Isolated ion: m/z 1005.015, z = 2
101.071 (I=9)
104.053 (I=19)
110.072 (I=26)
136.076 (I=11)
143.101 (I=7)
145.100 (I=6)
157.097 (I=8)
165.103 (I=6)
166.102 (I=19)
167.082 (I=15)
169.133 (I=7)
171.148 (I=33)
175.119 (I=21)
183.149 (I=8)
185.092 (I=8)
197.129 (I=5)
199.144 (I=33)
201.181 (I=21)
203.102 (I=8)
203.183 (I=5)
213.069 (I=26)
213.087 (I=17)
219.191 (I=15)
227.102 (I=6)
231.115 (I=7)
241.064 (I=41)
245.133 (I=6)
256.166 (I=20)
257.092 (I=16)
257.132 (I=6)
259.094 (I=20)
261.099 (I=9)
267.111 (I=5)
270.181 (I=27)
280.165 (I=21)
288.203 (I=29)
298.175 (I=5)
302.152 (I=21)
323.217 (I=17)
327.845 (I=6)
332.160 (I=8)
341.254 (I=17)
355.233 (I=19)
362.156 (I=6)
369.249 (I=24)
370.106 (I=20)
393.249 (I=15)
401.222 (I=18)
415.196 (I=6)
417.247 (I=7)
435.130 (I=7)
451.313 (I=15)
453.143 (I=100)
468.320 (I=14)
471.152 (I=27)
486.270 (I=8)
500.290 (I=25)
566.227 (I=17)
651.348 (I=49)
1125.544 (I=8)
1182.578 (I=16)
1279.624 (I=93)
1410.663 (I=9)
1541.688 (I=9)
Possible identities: {"VVVGLMMPGPVYDAYELR": "99%"}
Chemical formula: C92H145N21O25S2 | Calculated monoisotopic mass: 2008.0162 Da | Bonds covered: 11 of 17 | Source protein: Annexin (B7U3W3) | Protein positions: 81-98 | Protein's organism: Ctenopharyngodon idella | Order not fixed by the main ion series: V3-G4, P10-D13, A14-Y15
Labelled peaks:
* 104.053 = M immonium
* 136.076 = Y immonium
* 171.148 = a2
* 175.119 = y1
* 199.144 = b2
* 256.166 = internal-VVG
* 270.181 = internal-VGL
* 288.203 = y2
* 302.152 = internal-GLM
* 355.233 = b4
* 369.249 = internal-VVGL
* 401.222 = internal-VGLM
* 417.247 = y3
* 468.320 = b5
* 651.348 = y5
* 1125.544 = y9
* 1182.578 = y10
* 1279.624 = y11
* 1410.663 = y12
* 1541.688 = y13

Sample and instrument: Sample origin: Ctenopharyngodon idella. The proteins underwent trypsin digestion. The instrument in this experiment was Q Exactive.